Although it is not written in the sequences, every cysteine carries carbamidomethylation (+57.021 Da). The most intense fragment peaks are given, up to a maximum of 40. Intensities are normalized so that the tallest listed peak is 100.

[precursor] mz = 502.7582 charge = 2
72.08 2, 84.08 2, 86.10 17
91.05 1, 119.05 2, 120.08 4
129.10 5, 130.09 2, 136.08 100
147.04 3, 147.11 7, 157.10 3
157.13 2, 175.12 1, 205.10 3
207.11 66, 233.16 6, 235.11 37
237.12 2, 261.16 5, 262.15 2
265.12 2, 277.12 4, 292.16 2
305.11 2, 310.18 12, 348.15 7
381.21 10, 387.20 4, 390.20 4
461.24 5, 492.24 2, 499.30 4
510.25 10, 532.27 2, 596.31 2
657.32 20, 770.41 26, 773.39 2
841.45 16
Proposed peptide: YALFEAYK
ID confidence: 0.99
Precursor mass error: +0.4 ppm
Intensity explained: 90%
Bonds covered: 7 of 7
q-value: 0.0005
From protein: Glucose-methanol-choline oxidoreductase N-terminal domain-containing protein (PSYICH_LOCUS9199, A0A9P0CQW4)
Residues the ladder does not order: none
Peak annotations:
72.08 2 <?>, 84.08 2 <Imm-K-NH3>, 86.10 17 <Imm-L/I>
91.05 1 <?>, 119.05 2 <?>, 120.08 4 <Imm-F>
129.10 5 <y1-H2O>, 130.09 2 <y1-NH3>, 136.08 100 <Imm-Y>
147.04 3 <?>, 147.11 7 <y1>, 157.10 3 <?>
157.13 2 <?>, 175.12 1 <?>, 205.10 3 <?>
207.11 66 <a2>, 233.16 6 <LF-CO internal>, 235.11 37 <b2>
237.12 2 <?>, 261.16 5 <LF internal>, 262.15 2 <?>
265.12 2 <?>, 277.12 4 <FE internal>, 292.16 2 <y2-H2O>
305.11 2 <?>, 310.18 12 <y2>, 348.15 7 <FEA internal>
381.21 10 <y3>, 387.20 4 <?>, 390.20 4 <LFE internal>
461.24 5 <ALFE internal>, 492.24 2 <y4-H2O>, 499.30 4 <?>
510.25 10 <y4>, 532.27 2 <?>, 596.31 2 <?>
657.32 20 <y5>, 770.41 26 <y6>, 773.39 2 <?>
841.45 16 <y7>

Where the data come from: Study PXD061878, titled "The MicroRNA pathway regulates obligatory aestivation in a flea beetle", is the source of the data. Sample source (organism): Psylliodes chrysocephalus. Conditions of this sample: material: whole body, adult females (pool of 4). Digestion: trypsin. MS2 spectra: HCD, acquired on Q Exactive.